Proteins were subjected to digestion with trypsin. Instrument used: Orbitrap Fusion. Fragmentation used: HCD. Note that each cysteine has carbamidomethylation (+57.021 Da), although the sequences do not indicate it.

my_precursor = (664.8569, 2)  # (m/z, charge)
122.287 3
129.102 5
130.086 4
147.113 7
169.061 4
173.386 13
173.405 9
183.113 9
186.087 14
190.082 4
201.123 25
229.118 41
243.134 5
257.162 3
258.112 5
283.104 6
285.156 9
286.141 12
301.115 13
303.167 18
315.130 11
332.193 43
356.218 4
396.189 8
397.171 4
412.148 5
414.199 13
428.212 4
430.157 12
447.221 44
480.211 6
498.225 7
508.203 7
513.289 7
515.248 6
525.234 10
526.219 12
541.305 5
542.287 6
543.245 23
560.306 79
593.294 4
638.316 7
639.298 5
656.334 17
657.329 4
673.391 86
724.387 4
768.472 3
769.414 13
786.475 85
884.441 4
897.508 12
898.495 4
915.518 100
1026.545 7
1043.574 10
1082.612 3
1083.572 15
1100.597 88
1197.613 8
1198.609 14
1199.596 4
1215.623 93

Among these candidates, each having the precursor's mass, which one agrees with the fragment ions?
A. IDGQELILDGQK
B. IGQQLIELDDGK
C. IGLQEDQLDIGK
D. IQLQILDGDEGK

Answer: A
Matched b and y ion counts: 16 for A, 2 for B, 5 for C and 2 for D.

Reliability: 99%
Annotated peaks: 129.102 is y1-H2O; 130.086 is y1-NH3; 147.113 is y1; 186.087 is internal-GQ; 201.123 is a2; 229.118 is b2; 243.134 is internal-EL; 257.162 is y2-H2O; 258.112 is internal-QE; 286.141 is b3; 301.115 is internal-DGQ; 315.130 is internal-GQE; 332.193 is y3; 356.218 is internal-ELI; 396.189 is b4-H2O; 397.171 is b4-NH3; 414.199 is b4; 428.212 is internal-GQEL; 430.157 is internal-DGQE; 447.221 is y4; 513.289 is y9-H2O^2; 515.248 is a5; 525.234 is b5-H2O; 526.219 is b5-NH3; 543.245 is b5; 560.306 is y5; 638.316 is b6-H2O; 639.298 is b6-NH3; 656.334 is b6; 673.391 is y6; 768.472 is y7-H2O; 769.414 is b7; 786.475 is y7; 897.508 is y8-H2O; 898.495 is y8-NH3; 915.518 is y8; 1026.545 is y9-NH3; 1043.574 is y9; 1083.572 is y10-NH3; 1100.597 is y10; 1197.613 is y11-H2O; 1198.609 is y11-NH3; 1215.623 is y11